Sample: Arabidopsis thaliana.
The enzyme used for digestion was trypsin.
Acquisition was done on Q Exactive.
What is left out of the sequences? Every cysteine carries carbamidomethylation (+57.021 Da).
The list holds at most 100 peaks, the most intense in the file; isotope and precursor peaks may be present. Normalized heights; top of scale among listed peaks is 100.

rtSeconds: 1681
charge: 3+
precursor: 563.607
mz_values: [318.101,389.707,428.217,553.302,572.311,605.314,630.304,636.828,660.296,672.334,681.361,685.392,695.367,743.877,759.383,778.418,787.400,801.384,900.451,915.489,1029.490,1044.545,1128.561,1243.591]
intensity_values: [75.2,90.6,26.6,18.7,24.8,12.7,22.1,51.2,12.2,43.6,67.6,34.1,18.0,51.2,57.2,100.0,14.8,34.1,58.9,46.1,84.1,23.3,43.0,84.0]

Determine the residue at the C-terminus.
The residue is lysine (K).

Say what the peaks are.
743.88 y13^2, 636.83 y11^2, 915.49 y8, 801.38 y14^2, 685.39 y6, 572.31 y5, 1044.55 y9

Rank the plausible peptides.
SDDVEVETELGRDPK (very strong, 99%)

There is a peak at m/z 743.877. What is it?
m/z 743.877 is due to y13^2, that is, the last 13 residues (DVEVETELGRDPK), charge 2+.

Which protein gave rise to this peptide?
Low-temperature-induced 78 kDa protein (RD29A, Q06738), residues 449 to 463 (other genes whose proteins hold it: 2).

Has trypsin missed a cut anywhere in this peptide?
Count: 1. Location: after R12.

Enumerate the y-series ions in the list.
y5, y6, y8, y9, y11, y13 and y14.